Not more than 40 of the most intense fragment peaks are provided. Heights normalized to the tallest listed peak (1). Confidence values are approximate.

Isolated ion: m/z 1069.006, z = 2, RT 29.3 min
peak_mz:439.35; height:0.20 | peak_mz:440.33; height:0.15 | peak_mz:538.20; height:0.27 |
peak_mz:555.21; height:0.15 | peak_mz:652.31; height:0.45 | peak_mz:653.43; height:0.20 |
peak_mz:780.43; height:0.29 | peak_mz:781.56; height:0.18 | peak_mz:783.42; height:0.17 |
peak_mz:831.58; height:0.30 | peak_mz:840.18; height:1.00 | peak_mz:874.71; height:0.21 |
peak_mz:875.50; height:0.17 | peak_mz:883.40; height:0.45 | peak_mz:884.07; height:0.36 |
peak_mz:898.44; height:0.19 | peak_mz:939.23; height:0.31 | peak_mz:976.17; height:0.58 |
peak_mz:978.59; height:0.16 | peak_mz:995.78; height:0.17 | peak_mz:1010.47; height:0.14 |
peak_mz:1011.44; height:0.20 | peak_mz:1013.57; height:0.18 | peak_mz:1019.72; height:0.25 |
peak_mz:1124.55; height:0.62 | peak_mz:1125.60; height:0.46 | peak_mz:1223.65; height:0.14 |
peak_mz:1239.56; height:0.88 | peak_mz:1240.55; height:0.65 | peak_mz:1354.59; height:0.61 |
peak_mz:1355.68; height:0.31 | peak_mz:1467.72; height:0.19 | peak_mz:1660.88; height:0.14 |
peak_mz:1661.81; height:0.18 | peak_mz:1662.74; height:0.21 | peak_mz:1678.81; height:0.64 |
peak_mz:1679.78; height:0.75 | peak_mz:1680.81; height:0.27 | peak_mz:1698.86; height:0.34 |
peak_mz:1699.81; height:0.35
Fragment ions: 439.35 y3 +YEK, 652.31 y5 +NV, 780.43 y6 +K, 1010.47 y8 +TE, 1124.55 y9 +N, 1239.56 y10 +D, 1354.59 y11 +D, 1467.72 y12 +L, 1678.81 y14 +PN, 840.18 y14(2+), 883.40 y15(2+) +S, 976.17 y17(2+) +GQ, 1019.72 y18(2+) +S, 783.42 b8, 898.44 b9 +D, 1013.57 b10 +D, 1698.86 b16, 1661.81 y14-NH3, 538.20 y4 or b6-H2O, 653.43 y5 iso1, 781.56 y6 iso1, 1125.60 y9 iso1, 1240.55 y10 iso1, 1355.68 y11 iso1, 1662.74 y14-NH3 iso1, 1679.78 y14 iso1, 1699.81 b16 iso1
Ranking: {"VSGQSPNLDDNTEKNVYEK": "99%"}
Formula: C89H141N25O36 | Calculated mass: 2135.9971 Da | Bond coverage: 12 of 18 | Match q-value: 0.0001 | Stretches of unproven order: G3-Q4, P6-N7, T12-E13, N15-V16, Y17-K19

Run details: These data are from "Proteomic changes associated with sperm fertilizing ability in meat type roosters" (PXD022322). The specimen is from Gallus gallus. The enzyme used for digestion was trypsin. Instrument used: LTQ Orbitrap Velos. Fragment masses are of low resolution, good to about 0.5 m/z.